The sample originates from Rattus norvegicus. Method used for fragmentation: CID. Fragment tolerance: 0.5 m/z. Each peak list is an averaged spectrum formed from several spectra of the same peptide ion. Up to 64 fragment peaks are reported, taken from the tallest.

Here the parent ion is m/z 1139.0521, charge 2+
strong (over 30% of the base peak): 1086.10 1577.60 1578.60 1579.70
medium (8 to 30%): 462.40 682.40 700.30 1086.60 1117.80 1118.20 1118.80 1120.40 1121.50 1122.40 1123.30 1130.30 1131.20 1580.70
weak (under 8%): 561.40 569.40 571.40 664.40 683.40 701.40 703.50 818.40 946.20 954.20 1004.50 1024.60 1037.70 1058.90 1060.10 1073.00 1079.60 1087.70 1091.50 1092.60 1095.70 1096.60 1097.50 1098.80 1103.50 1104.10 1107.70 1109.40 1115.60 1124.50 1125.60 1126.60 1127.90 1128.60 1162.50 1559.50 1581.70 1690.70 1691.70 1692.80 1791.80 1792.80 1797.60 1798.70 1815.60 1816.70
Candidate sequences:
1. LGTDVTLPC[+57.0215]GTASWDAAVTWR [0.99]
PTMs: carbamidomethylation on C9
Calculated mass: 2276.0896 Da
Bond coverage: 7 of 20
Source protein: Ciliary neurotrophic factor receptor subunit alpha (Cntfr, Q08406)
Residues: 38-58
Protein's organism: Rattus norvegicus
Order taken from the database: L1-V5, P8-T11, D15-R21
Marked peaks: 682.40 [b7-H2O], 683.40 [b7-H2O isotope], 700.30 [b7], 701.40 [b7 isotope], 818.40 [y7], 1004.50 [y8], 1091.50 [y9], 1092.60 [y9 isotope], 1115.60 [b11], 1130.30 [precursor-H2O++], 1162.50 [y10], 1577.60 [y14], 1578.60 [y14 isotope], 1690.70 [y15], 1691.70 [y15 isotope], 1791.80 [y16], 1792.80 [y16 isotope]